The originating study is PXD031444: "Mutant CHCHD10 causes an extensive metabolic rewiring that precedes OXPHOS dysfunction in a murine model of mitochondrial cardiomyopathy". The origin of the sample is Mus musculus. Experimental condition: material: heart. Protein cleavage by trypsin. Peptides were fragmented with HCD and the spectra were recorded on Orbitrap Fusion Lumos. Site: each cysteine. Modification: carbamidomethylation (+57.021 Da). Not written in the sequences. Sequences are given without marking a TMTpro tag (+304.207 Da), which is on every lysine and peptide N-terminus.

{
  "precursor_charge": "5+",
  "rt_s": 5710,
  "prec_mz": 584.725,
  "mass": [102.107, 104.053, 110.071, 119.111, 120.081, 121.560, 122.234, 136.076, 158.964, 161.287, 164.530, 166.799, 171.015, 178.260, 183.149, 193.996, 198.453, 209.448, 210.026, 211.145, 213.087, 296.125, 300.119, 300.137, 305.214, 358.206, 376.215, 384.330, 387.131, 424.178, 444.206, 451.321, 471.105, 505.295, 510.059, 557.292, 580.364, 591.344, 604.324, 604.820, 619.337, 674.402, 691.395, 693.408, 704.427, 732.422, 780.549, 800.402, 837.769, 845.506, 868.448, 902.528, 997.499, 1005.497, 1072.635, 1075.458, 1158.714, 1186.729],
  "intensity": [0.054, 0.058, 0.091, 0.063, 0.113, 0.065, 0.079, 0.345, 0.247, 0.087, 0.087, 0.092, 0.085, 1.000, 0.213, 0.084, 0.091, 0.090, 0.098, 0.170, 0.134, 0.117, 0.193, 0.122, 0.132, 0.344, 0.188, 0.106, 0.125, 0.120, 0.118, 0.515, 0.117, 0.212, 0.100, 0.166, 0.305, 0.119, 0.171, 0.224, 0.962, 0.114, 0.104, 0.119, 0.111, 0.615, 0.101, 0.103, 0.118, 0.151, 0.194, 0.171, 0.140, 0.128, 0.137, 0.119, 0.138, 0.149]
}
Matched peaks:
y1 +K	451.32
y2 +E	580.36
y4 +CQ	868.45
y5 +E	997.50
y7++ +PI	604.32
b2 +AE	505.30
b3 +N	619.34
b4 +I	732.42
b5 +I	845.51
b6 +G	902.53
b8 +LG	1072.64
y3-NH3	691.40
a3	591.34
a4	704.43
whole tag	305.21
y7++ isotope	604.82
ID: AENIIGLGLPDTTIPIECQEK (prob. 0.99)
Modifications: only the fixed ones; Monoisotopic mass: 2918.5920 Da; Intensity explained: 41%; Bonds covered: 11 of 20; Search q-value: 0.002; Source protein: Titin (Ttn, A2ASS6); Organism: Mus musculus